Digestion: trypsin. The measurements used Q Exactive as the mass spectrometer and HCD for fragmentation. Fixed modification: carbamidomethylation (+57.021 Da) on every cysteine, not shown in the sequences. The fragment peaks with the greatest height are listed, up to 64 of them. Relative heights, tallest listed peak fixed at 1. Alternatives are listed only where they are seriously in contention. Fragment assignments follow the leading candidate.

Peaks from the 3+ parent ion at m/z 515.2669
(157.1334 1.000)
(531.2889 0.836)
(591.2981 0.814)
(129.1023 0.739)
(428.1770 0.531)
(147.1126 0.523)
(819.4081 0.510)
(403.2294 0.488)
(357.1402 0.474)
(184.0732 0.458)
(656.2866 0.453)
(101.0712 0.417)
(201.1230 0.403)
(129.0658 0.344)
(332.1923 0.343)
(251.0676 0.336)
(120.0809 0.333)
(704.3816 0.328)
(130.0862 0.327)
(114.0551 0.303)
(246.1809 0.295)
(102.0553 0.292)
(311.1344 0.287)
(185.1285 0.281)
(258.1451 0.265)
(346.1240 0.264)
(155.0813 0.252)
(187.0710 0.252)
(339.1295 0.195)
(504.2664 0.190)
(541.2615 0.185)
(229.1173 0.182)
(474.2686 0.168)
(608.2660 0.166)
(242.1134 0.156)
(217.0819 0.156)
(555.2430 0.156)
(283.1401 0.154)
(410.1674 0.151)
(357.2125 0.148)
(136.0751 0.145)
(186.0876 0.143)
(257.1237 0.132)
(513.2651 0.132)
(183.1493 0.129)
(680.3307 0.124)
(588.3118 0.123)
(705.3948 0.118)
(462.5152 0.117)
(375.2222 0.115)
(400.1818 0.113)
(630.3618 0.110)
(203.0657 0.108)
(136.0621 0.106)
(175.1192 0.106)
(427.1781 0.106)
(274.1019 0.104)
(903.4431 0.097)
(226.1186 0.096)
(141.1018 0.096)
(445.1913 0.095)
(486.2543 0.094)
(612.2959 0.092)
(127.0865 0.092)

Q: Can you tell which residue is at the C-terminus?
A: Lysine (K).

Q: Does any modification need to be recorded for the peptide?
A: Modifications to report: none.

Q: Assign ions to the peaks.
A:
147.1126 → y1+
246.1809 → y2+
375.2222 → y3+
504.2664 → y4+
591.2981 → y5+
704.3816 → y6+
819.4081 → y7+
680.3307 → y13++
185.1285 → b2+
541.2615 → b6+
612.2959 → b7+
129.1023 → y1-H2O+
130.0862 → y1-NH3+
357.2125 → y3-H2O+
486.2543 → y4-H2O+
157.1334 → a2+
513.2651 → a6+
242.1134 → internal PGS
274.1019 → internal SDA
346.1240 → internal SEE
357.1402 → internal PGSD
428.1770 → internal PGSDA
445.1913 → internal DLSE
102.0553 → imm E

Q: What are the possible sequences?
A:
1) ALPGSDALDLSEEVK (99%)

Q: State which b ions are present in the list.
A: b2, b6 and b7.

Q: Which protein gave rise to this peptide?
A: Uncharacterized protein (D9Q98_005070, A0A9D4TNL1), residues 40 to 54.

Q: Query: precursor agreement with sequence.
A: A theoretical m/z of 515.2665 puts the error at +0.7 ppm.

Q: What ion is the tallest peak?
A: m/z 157.1334 is a2+: the first 2 residues (AL), charge 1+, minus CO.